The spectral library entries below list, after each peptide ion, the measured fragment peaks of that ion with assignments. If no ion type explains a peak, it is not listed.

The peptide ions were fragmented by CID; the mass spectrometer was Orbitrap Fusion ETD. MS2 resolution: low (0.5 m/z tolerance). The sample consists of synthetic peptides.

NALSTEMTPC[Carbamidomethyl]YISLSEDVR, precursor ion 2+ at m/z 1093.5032
605.31/18 y5
700.30/6 y6-18
718.39/6 y6
805.40/31 y7
806.45/12 y7+i
830.34/15 b8-18
848.39/13 b8
849.46/6 b8+i
918.50/10 y8
944.51/6 y16^2
1081.52/5 y9
1084.63/12 precursor-18^2
1268.62/6 b11
1338.60/100 y11
1339.59/68 y11+i
1364.61/5 b12-17
1381.62/15 b12
1382.64/9 b12+i
1439.64/27 y12
1440.67/20 y12+i
1563.71/6 b14-18
1570.73/12 y13
1571.71/13 y13+i
1699.79/6 y14
Probability: 90%

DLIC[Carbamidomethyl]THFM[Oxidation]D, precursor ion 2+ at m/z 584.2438
201.08/12 a2
229.12/17 b2
342.15/12 b3
428.15/9 y3
470.31/44 y7^2
565.13/13 y4
575.05/100 precursor-18^2
666.37/12 y5
740.29/13 b6
826.29/43 y6
827.29/15 y6+i
939.40/23 y7
Probability: 99%

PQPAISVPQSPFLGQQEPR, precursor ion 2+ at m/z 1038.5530
394.29/5 b4
507.27/10 b5
594.40/4 b6
665.34/5 a7
675.38/12 b7-18
693.37/12 b7
714.37/5 y6
918.45/4 b9
919.46/3 b9+i
926.16/47 y17^2
974.58/4 y8
1005.61/4 b10
1029.70/23 precursor-18^2
1071.53/8 y9
1072.58/5 y9+i
1158.58/6 y10
1159.59/4 y10+i
1383.66/100 y12
1384.68/79 y12+i
1482.77/7 y13
1483.85/7 y13+i
1569.82/13 y14
1570.74/11 y14+i
Probability: 99%

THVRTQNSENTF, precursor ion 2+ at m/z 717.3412
239.08/8 b2
267.18/5 y2
338.14/6 b3
363.21/6 y3-18
494.29/10 b4
584.39/58 b10^2
595.46/7 b5
625.97/31 b11-18^2
634.81/92 b11^2
666.88/6 y11^2
695.44/47 a6
705.47/13 b6-18
708.14/100 precursor-18^2
723.45/5 b6
837.46/16 b7
924.45/8 b8
940.56/5 y8
1053.59/24 b9
1096.56/13 y9
1167.59/8 b10
1195.67/25 y10
Probability: 99%

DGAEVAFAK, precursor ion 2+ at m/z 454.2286
173.02/21 b2
216.08/8 a3
218.18/10 y2
226.05/8 b3-18
244.05/34 b3
355.13/18 b4-18
365.27/28 y3
368.24/10 y7^2
373.12/35 b4
374.25/4 b4+i
436.25/100 y4
437.19/19 y4+i
445.20/57 precursor-18^2
472.24/20 b5
525.23/8 b6-18
535.32/76 y5
536.30/13 y5+i
543.30/14 b6
646.39/5 y6-18
664.39/88 y6
665.38/18 y6+i
672.34/5 b7-18
690.29/8 b7
735.43/16 y7
736.35/5 y7+i
743.32/4 b8-18
761.37/8 b8
Probability: 99%